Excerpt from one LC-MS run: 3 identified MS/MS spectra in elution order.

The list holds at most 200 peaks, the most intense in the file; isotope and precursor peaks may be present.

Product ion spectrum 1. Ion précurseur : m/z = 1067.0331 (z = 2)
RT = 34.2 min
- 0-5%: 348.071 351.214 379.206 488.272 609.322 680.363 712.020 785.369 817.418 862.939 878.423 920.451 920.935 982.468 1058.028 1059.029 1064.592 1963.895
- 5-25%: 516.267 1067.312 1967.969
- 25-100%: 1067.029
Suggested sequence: VAAHHPGDFTPSVHASLDKF
Match probability: 90%
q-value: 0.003; Order taken from the database: V1-H4, P6-D8, F9-V13, S16-L17
Fragment assignments: {"609.322": "y5", "680.363": "y6 +A", "817.418": "y7 +H", "379.206": "b4", "516.267": "b5 +H", "785.369": "b8 +PGD", "862.939": "b17++", "920.451": "b18++ +D", "1967.969": "b19 +K", "351.214": "a4", "488.272": "a5", "1058.028": "precursor-H2O++", "1067.029": "precursor++"}

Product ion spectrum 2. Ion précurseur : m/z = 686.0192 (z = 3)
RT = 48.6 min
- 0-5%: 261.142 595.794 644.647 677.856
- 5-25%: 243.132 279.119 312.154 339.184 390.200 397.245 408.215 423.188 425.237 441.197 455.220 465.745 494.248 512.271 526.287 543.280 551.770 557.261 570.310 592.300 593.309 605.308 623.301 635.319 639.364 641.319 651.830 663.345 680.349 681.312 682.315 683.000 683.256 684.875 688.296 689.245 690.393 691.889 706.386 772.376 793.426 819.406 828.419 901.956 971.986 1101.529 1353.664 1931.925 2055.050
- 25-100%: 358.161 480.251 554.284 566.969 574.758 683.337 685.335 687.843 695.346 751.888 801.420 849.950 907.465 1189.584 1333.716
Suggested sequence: IEDPVISLSGDHSIIGRTM(+15.99)
Match probability: 99%
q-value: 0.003; Order taken from the database: L8-S9, G10-D11, I15-M19
Fragment assignments: {"593.309": "y5", "706.386": "y6 +I", "793.426": "y7 +S", "465.745": "y8++ +H", "551.770": "y10++ +GD", "651.830": "y12++ +LS", "695.346": "y13++ +S", "751.888": "y14++ +I", "801.420": "y15++ +V", "849.950": "y16++ +P", "566.969": "y16+++", "907.465": "y17++ +D", "605.308": "y17+++", "971.986": "y18++ +E", "243.132": "b2 +IE", "358.161": "b3 +D", "455.220": "b4 +P", "554.284": "b5 +V", "663.345": "y13-CH4SO++", "526.287": "a5", "680.349": "precursor-NH3+++", "312.154": "int. DPV", "397.245": "int. PVIS", "441.197": "int. EDPV"}

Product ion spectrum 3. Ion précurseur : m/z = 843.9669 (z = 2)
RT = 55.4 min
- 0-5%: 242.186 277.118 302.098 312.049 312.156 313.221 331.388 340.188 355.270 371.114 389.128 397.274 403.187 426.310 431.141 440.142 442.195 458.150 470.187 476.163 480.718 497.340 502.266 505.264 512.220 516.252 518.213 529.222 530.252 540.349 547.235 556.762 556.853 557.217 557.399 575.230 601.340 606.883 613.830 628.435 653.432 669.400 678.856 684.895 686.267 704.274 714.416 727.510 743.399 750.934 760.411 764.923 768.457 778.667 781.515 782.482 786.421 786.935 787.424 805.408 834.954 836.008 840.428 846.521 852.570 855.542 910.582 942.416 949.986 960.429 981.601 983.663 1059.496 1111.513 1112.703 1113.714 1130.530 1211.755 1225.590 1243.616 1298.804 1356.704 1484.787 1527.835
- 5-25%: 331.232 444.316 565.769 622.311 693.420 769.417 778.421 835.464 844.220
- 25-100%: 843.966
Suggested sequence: DADSSVEKQVALLKAL
Match probability: 99%
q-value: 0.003; Protein's organism: Camelus dromedarius; Order taken from the database: D1-A2, K8-Q9
Fragment assignments: {"331.232": "y3 +KAL", "444.316": "y4 +L", "557.399": "y5 +L", "628.435": "y6 +A", "727.510": "y7 +V", "983.663": "y9 +KQ", "1112.703": "y10 +E", "556.853": "y10++", "1211.755": "y11 +V", "1298.804": "y12 +S", "693.420": "y13++ +S", "750.934": "y14++ +D", "302.098": "b3 +DAD", "389.128": "b4 +S", "476.163": "b5 +S", "575.230": "b6 +V", "704.274": "b7 +E", "960.429": "b9 +KQ", "480.718": "b9++", "1059.496": "b10 +V", "530.252": "b10++", "1130.530": "b11 +A", "565.769": "b11++", "1243.616": "b12 +L", "622.311": "b12++", "1356.704": "b13 +L", "678.856": "b13++", "1484.787": "b14 +K", "778.421": "b15++ +A", "313.221": "y3-H2O", "426.310": "y4-H2O", "371.114": "b4-H2O", "458.150": "b5-H2O", "557.217": "b6-H2O", "686.267": "b7-H2O", "942.416": "b9-H2O", "556.762": "b11-H2O++", "1225.590": "b12-H2O", "769.417": "b15-H2O++", "547.235": "a6", "834.954": "precursor-H2O++", "835.464": "precursor-NH3++", "843.966": "precursor++", "242.186": "int. LK", "355.270": "int. LLK", "1113.714": "y10 isotope"}

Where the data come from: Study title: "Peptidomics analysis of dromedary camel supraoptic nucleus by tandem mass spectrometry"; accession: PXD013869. This one is from Camelus dromedarius. Conditions of this sample: run type: fraction series; material: supraoptic nucleus; setting: summer; extract: aqueous 2,5-dihydroxybenzoic acid extract, C18 HPLC fraction. No protease was used to prepare these peptides. Acquired on impact HD.